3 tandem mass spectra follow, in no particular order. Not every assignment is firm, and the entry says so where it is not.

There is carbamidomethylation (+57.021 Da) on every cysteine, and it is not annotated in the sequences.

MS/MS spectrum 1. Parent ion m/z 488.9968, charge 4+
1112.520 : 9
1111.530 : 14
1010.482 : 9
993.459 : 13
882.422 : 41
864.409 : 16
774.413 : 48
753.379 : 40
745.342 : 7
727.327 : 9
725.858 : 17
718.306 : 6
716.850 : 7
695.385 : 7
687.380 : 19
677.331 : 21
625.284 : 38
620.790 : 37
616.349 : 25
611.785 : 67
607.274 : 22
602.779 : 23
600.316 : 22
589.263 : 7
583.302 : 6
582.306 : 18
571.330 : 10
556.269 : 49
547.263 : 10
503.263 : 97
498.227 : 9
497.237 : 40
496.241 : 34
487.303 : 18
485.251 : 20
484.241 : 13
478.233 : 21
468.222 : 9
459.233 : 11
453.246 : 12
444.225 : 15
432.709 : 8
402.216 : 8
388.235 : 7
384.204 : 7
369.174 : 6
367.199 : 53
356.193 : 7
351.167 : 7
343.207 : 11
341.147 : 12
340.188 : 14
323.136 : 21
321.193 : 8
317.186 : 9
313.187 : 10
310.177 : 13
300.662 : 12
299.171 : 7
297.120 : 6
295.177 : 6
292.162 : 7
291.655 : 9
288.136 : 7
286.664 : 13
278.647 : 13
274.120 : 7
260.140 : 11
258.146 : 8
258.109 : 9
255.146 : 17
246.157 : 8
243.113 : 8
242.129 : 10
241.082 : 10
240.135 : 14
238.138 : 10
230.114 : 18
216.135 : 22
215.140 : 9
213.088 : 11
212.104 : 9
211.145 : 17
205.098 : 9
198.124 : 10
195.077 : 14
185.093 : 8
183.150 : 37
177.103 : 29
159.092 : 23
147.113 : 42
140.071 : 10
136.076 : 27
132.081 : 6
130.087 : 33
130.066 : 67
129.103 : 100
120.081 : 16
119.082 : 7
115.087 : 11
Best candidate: SKWTPLETQEKEEGYK [99%]
Monoisotopic mass: 1951.9527 Da | Residues whose order the peaks leave open: S1-K2
Explained peaks: 129.103 y1-H2O, 130.087 y1-NH3, 136.076 imm(Y), 147.113 y1, 159.092 imm(W), 183.150 int(PL-CO), 198.124 b2-H2O, 211.145 int(PL), 212.104 int(TQ-H2O), 216.135 b2, 230.114 int(TQ), 240.135 int(EK-H2O), 258.109 int(QE), 258.146 int(EK), 260.140 int(WT-CO), 288.136 int(WT), 291.655 b5-H2O^2, 300.662 b5^2, 310.177 y2, 340.188 int(PLE), 367.199 y3, 384.204 b3-H2O, 402.216 b3, 432.709 y7-H2O^2, 478.233 y4-H2O, 484.241 y12^3, 485.251 b4-H2O, 496.241 y4, 503.263 b4, 547.263 y9-H2O^2, 556.269 y9^2, 582.306 b5-H2O, 600.316 b5, 607.274 y5-H2O, 611.785 y10-H2O^2, 620.790 y10^2, 625.284 y5, 677.331 y11^2, 695.385 b6-H2O, 716.850 y12-H2O^2, 725.858 y12^2, 753.379 y6, 864.409 y7-H2O, 882.422 y7, 993.459 y8-NH3, 1010.482 y8, 1111.530 y9

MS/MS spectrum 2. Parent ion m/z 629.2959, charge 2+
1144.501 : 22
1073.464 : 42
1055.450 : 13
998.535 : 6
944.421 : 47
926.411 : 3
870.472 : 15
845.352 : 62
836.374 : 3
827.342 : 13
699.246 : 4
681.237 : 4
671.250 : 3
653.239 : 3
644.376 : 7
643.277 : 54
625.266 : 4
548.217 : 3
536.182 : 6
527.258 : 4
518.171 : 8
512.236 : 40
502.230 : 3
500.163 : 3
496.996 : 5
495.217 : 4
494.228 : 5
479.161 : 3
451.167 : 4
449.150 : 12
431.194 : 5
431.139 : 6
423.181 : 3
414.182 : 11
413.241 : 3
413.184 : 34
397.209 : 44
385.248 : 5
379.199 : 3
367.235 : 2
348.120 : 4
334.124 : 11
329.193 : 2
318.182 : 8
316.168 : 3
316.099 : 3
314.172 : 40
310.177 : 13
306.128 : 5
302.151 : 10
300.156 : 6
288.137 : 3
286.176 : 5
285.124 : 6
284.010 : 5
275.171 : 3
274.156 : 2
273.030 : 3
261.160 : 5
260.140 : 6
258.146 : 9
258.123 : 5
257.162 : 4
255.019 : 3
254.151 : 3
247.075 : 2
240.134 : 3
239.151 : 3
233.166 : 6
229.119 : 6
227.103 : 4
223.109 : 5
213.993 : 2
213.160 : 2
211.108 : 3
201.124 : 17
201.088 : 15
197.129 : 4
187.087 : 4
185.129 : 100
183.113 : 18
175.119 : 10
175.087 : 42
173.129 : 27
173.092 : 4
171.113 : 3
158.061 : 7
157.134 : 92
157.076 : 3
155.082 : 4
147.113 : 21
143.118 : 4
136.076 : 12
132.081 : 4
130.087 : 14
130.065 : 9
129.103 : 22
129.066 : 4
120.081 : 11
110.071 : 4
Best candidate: LAEVW(ox)MDSYK [80%]; LAEVWM(ox)DSYK [20%]
The site of the modification is ambiguous.
Explained peaks (top candidate): 129.103 y1-H2O, 130.087 y1-NH3, 136.076 imm(Y), 147.113 y1, 157.134 a2, 173.092 int(AE-CO), 185.129 b2, 201.088 int(AE), 201.124 int(EV-CO), 211.108 int(EV-H2O), 229.119 int(EV), 247.075 int(MD), 274.156 int(VW(ox)-CO), 286.176 a3, 300.156 int(AEV), 302.151 int(VW(ox)), 306.128 int(W(ox)M-CO), 310.177 y2, 314.172 b3, 334.124 int(W(ox)M), 379.199 y3-H2O, 385.248 a4, 397.209 y3, 413.184 int(EVW(ox)-H2O), 413.241 b4, 423.181 y6^2, 431.194 int(EVW(ox)), 449.150 int(W(ox)MD), 494.228 y4-H2O, 502.230 int(AEVW(ox)), 512.236 y4, 536.182 int(W(ox)MDS), 548.217 int(VW(ox)MD), 625.266 y5-H2O, 643.277 y5, 827.342 y6-H2O, 845.352 y6, 926.411 y7-H2O, 944.421 y7, 1055.450 y8-H2O, 1073.464 y8, 1144.501 y9

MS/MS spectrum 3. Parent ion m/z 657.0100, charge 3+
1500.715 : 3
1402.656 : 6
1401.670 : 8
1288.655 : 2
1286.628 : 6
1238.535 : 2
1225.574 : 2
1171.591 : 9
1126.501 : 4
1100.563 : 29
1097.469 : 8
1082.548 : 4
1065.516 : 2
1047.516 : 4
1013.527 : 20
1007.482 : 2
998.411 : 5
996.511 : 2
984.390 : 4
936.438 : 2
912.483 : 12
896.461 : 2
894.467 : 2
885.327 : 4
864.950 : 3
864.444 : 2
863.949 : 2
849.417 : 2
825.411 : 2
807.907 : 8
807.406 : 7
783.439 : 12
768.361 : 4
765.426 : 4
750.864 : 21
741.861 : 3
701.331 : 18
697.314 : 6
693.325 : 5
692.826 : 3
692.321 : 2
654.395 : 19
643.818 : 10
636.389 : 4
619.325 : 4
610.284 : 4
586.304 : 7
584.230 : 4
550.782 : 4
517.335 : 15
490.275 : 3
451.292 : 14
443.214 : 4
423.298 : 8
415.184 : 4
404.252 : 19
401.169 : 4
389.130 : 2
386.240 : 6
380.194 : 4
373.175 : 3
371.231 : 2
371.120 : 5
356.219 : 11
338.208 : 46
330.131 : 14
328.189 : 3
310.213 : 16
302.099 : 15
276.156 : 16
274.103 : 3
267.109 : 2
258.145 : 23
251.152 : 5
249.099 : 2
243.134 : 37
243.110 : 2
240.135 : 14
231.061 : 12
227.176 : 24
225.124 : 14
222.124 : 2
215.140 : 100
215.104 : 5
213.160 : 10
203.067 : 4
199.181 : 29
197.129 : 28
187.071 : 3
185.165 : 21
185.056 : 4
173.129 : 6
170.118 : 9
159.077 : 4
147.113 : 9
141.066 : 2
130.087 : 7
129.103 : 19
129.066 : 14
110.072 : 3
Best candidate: EIILVDDASTEEHLKEK [99%]
Monoisotopic mass: 1968.0052 Da | Residues whose order the peaks leave open: E1-I2
Explained peaks: 110.072 imm(H), 129.103 y1-H2O, 130.087 y1-NH3, 141.066 int(AS-H2O), 147.113 y1, 159.077 int(AS), 185.165 int(LV-CO), 187.071 int(DA), 199.181 int(II-CO), 203.067 int(DD-CO), 213.160 int(LV), 215.104 int(VD), 215.140 a2, 225.124 b2-H2O, 227.176 int(II), 231.061 int(DD), 243.134 b2, 249.099 int(EH-H2O), 251.152 int(HL), 258.145 y2-H2O, 267.109 int(EH), 274.103 int(DAS), 276.156 y2, 302.099 int(DDA), 328.189 int(LVD), 330.131 int(VDD), 338.208 b3-H2O, 356.219 b3, 371.231 int(LKE), 380.194 int(EHL), 386.240 y3-H2O, 389.130 int(DDAS), 401.169 int(VDDA), 404.252 y3, 443.214 int(LVDD), 451.292 b4-H2O, 517.335 y4, 550.782 y9^2, 586.304 y10^2, 636.389 y5-H2O, 643.818 y11^2, 654.395 y5, 692.321 y12-H2O^2, 701.331 y12^2, 741.861 y13-H2O^2, 750.864 y13^2, 765.426 y6-H2O, 783.439 y6, 807.406 y14^2, 807.907 y14^2 iso1, 863.949 y15^2, 864.444 y15^2 iso1, 864.950 y15^2 iso2, 894.467 y7-H2O, 912.483 y7, 996.511 y8-NH3, 1013.527 y8, 1082.548 y9-H2O, 1100.563 y9, 1171.591 y10, 1286.628 y11, 1500.715 y13

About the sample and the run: Organism: Homo sapiens. Proteins were subjected to digestion with trypsin. The spectra were recorded with HCD fragmentation.